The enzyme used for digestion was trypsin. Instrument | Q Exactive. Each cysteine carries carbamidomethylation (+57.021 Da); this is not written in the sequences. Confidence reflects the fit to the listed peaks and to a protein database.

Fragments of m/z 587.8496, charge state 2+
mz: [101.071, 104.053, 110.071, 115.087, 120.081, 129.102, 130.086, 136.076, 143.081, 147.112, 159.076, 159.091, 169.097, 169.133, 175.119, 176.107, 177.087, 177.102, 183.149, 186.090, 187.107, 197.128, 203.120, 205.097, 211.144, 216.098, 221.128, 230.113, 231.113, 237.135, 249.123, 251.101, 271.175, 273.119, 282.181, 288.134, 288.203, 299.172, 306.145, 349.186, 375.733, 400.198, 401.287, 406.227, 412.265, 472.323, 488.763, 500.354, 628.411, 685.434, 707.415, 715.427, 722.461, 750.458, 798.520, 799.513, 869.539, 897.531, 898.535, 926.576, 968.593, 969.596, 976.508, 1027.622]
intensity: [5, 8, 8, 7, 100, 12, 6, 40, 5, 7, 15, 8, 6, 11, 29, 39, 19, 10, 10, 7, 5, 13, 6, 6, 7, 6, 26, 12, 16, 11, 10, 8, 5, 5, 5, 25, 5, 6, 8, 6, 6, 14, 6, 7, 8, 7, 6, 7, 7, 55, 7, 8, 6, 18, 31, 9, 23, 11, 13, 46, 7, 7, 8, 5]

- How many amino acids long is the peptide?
  Number of residues: 11.

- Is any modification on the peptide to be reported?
  The answer is no.

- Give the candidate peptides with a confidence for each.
  FTGALGQVLIR (confidence 0.99)

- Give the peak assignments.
  immonium F	120.081
y6	685.434
y9	926.576
y7	798.520
y1	175.119
a2	221.128
b3-H2O	288.134
b2-H2O	231.113
internal TG	159.076
internal TGA	230.113
b2	249.123
b3	306.145
y5	628.411
y4	500.354
y3	401.287
internal LGQ	299.172
y2	288.203
y10	1027.622
y2-NH3	271.175
immonium Q	101.071

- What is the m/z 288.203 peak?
  mz=288.203; ion=y2; description=the last 2 residues (IR), charge 1+

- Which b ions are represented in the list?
  b2 and b3.

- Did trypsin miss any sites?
  None.

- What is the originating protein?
  Probable small nuclear ribonucleoprotein F (B2O8.190, Q9P5Z8), residues 57 to 67.